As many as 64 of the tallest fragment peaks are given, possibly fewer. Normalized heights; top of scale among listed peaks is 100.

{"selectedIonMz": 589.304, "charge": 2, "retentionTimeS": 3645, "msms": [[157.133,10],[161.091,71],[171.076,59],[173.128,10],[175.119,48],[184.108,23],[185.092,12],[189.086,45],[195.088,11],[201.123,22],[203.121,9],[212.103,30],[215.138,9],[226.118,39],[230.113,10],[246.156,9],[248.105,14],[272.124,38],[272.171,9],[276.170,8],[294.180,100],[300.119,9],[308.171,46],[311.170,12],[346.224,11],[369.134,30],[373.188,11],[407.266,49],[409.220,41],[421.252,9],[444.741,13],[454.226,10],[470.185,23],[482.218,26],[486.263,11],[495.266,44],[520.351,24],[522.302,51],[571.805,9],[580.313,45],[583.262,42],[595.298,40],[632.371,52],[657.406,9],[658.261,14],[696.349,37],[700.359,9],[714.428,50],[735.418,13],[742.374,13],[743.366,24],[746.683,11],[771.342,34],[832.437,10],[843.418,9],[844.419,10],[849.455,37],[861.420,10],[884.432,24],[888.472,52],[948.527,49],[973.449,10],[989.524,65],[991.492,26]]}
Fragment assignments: a2 161.091, b2-H2O 171.076, b2 189.086, internal GH 195.088, b3-H2O 272.124, y2-H2O 276.170, y2 294.180, internal GHL 308.171, internal C[Propionamide]GH 369.134, y3 407.266, internal GHLI 421.252, y7 2+ 444.741, internal C[Propionamide]GHL 482.218, y8-H2O 2+ 486.263, y8 2+ 495.266, y4 520.351, y5 657.406, b6 658.261, y6 714.428, b7 771.342, b8 884.432, y7 888.472, y8 989.524
Leading candidate: STTC[Propionamide]GHLIFK, probable
Modified residues: propionamide on C4
Intensity explained: 49%
Order not fixed by the main ion series: S1-T2, F9-K10

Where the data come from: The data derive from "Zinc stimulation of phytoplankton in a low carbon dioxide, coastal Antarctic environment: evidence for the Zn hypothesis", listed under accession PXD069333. Shipboard incubation experiments with natural coastal Antarctic phytoplankton communities tested whether zinc, iron and vitamin B12 limit growth. Seawater was amended with iron, zinc, B12, combinations, or the iron chelator desferrioxamine B, and the biomass was analysed by metaproteomics to detect zinc and iron stress proteins. The sample: organism: marine phytoplankton community (marine metagenome); material: seawater particulate biomass on GFF filter; setting: coastal Antarctic surface ocean, shipboard incubation. The proteins were cleaved with trypsin. Run on Orbitrap Fusion.